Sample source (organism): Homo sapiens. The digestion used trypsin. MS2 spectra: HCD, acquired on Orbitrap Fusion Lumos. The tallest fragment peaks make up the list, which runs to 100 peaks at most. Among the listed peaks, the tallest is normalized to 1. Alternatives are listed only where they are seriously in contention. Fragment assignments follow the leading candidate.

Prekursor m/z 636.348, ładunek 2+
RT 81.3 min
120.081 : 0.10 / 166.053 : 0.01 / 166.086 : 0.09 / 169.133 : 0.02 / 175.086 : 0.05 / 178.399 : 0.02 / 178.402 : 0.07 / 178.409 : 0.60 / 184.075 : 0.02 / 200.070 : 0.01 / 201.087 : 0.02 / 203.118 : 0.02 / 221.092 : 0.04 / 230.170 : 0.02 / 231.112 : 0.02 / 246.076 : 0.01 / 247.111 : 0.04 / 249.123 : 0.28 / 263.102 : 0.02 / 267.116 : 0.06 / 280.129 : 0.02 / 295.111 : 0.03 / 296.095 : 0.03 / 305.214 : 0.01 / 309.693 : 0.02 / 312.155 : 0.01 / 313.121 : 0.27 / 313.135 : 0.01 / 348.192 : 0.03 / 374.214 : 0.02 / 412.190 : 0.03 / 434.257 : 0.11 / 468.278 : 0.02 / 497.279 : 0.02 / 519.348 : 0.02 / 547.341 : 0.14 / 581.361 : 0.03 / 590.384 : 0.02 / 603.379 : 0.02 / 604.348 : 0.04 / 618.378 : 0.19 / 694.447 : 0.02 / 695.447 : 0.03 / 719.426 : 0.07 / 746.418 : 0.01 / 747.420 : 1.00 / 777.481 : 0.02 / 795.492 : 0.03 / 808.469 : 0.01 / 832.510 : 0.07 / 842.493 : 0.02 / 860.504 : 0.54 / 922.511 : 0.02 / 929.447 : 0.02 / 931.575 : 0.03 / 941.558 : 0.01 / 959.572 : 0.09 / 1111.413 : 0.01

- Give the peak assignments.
  120.08 = imm. F, 166.09 = y_1, 201.09 = int. AE, 247.11 = int. VM[Oxidation], 249.12 = y_2-CH4SO, 295.11 = y_2-H2O, 305.21 = intact tag, 313.12 = y_2, 348.19 = y_3-CH4SO, 412.19 = y_3, 434.26 = b_1, 519.35 = a_2, 547.34 = b_2, 590.38 = a_3, 604.35 = parent-CH4SO 2+, 618.38 = b_3, 719.43 = a_4, 747.42 = b_4, 832.51 = a_5, 842.49 = b_5-H2O, 860.50 = b_5, 931.58 = a_6, 941.56 = b_6-H2O, 959.57 = b_6

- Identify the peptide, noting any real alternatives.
  1) [TMTpro]-ELAELVM[Oxidation]F	almost certain

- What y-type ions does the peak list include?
  y1, y2 and y3.

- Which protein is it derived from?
  Protein SDA1 homolog (SDAD1, Q9NVU7), residues 55 to 62.

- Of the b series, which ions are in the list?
  b1, b2, b3, b4, b5 and b6.

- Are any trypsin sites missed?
  No.